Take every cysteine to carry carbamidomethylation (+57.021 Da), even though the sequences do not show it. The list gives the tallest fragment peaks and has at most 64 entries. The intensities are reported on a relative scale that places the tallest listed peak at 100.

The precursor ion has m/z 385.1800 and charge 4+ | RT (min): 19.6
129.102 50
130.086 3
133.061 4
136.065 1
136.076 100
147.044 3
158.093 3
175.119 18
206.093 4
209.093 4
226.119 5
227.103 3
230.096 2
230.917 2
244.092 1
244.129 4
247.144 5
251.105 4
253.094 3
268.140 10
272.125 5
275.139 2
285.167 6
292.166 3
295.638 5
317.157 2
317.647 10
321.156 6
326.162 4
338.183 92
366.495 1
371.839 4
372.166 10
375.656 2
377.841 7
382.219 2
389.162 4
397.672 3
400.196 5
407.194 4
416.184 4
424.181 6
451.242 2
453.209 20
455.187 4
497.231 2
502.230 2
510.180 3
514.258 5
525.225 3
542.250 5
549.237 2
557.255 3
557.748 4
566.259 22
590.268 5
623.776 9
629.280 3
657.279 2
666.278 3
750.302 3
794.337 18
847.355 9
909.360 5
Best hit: YKDQRPCHDYR
ID confidence: 99%
Other contenders: nothing close
PTMs: only the fixed ones
Chemical formula: C65H96N22O20S
Calculated mass: 1536.6892 Da
Explained intensity: 65%
Ions assigned: 175.119 y1, 338.183 y2, 453.209 y3, 590.268 y4, 295.638 y4^2, 750.302 y5, 375.656 y5^2, 847.355 y6, 424.181 y6^2, 502.230 y7^2, 566.259 y8^2, 377.841 y8^3, 623.776 y9^2, 416.184 y9^3, 292.166 b2, 407.194 b3, 158.093 y1-17, 321.156 y2-17, 557.255 y8-18^2, 557.748 y8-17^2, 275.139 b2-17, 244.092 int DQ, 244.129 int KD, 253.094 int HD, 285.167 int QR, 382.219 int QRP, 400.196 int DQR, 510.180 int PCHD, 542.250 int QRPC, 136.076 Imm-Y

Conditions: Digestion was done with trypsin. Instrument = Q Exactive; fragmentation = HCD.